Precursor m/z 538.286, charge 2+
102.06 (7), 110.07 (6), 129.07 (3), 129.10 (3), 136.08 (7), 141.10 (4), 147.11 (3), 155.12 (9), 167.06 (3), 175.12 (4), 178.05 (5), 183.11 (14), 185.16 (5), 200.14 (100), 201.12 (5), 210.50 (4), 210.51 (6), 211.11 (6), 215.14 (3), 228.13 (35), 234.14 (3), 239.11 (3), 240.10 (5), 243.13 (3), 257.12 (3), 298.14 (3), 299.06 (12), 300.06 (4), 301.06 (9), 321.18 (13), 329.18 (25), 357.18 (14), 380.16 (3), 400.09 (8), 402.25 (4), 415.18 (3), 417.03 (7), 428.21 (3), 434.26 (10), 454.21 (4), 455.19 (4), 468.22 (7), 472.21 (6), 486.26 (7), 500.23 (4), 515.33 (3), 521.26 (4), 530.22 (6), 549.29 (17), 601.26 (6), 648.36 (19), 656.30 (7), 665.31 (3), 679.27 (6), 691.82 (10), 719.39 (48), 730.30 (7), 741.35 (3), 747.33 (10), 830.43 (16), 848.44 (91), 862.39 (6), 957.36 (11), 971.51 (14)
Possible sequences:
  NLEAVDISSK (secure, 99%)
PTMs: none
Theoretical neutral mass: 1074.5557 Da
Neutral mass: 1074.557 Da
Residues whose order the peaks leave open: N1-L2
Peaks accounted for:
102.06	Imm-E
129.10	y1-18
147.11	y1
183.11	int(IS-18)
200.14	a2
201.12	int(IS)
211.11	b2-17
215.14	int(LE-28)
228.13	b2
234.14	y2
243.13	int(LE)
321.18	y3
357.18	b3
415.18	int(EAVD)
428.21	b4
434.26	y4
549.29	y5
648.36	y6
719.39	y7
830.43	y8-18
848.44	y8

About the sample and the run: The sample was prepared from Homo sapiens. The sample: strain: U2OS; material: cells; method: Q Exactive HF; fraction: F1. Protein cleavage by trypsin. The data were collected using HCD fragmentation.